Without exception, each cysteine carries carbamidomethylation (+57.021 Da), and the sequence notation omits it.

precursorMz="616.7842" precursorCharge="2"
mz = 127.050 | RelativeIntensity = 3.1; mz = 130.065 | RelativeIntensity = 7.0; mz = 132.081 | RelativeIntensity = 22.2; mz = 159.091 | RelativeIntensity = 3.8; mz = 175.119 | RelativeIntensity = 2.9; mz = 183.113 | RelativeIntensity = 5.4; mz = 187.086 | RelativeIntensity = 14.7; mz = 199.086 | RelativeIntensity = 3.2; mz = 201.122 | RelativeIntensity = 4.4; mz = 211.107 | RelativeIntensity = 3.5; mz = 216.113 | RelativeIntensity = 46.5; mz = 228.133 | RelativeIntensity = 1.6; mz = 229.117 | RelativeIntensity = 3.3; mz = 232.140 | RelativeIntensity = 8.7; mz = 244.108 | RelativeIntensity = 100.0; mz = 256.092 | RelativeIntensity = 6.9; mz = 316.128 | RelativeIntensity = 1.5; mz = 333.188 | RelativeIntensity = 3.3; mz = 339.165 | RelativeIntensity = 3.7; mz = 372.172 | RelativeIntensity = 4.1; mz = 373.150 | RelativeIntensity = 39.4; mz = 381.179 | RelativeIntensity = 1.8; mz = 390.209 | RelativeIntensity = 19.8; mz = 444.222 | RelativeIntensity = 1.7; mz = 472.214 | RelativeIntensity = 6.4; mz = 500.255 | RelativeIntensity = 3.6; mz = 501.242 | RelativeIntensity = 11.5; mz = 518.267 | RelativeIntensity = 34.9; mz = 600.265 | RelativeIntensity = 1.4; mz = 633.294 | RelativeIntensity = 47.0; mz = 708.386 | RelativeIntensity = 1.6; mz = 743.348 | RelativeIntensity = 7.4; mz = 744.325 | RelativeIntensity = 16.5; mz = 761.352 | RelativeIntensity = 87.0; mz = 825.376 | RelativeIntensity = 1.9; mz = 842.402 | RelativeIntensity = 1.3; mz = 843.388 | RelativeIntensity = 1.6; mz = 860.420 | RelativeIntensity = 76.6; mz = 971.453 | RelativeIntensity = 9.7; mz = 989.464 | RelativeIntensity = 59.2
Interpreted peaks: 244.11 = b2 | 761.35 = y7 | 860.42 = y8 | 989.46 = y9 | 633.29 = y6 | 216.11 = a2 | 373.15 = b3 | 518.27 = y5 | 390.21 = y4 | 744.33 = y7-NH3 | 501.24 = y5-NH3 | 971.45 = y9-H2O | 232.14 = y2 | 743.35 = y7-H2O | 472.21 = b4 | 201.12 = internal-EV-CO | 372.17 = y7-H2O 2+ | 159.09 = immonium W | 500.26 = y5-H2O | 211.11 = internal-EV-H2O | 333.19 = y3 | 229.12 = internal-EV | 175.12 = y1 | 381.18 = y7 2+ | 444.22 = a4 | 843.39 = y8-NH3 | 228.13 = internal-VQ | 316.13 = internal-WE
Putative peptide: GWEVQDQGTGR (confidence 0.99)
Chemical formula: C51H77N17O19 | Error: -3.5 ppm | Intensity explained: 89% | Bond coverage: 9 of 10 | From protein: Kinesin-like protein KIF6 (KIF6, Q6ZMV9) | Residues the ladder does not order: G1-W2

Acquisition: Biological source: Homo sapiens. Dissociation method: HCD.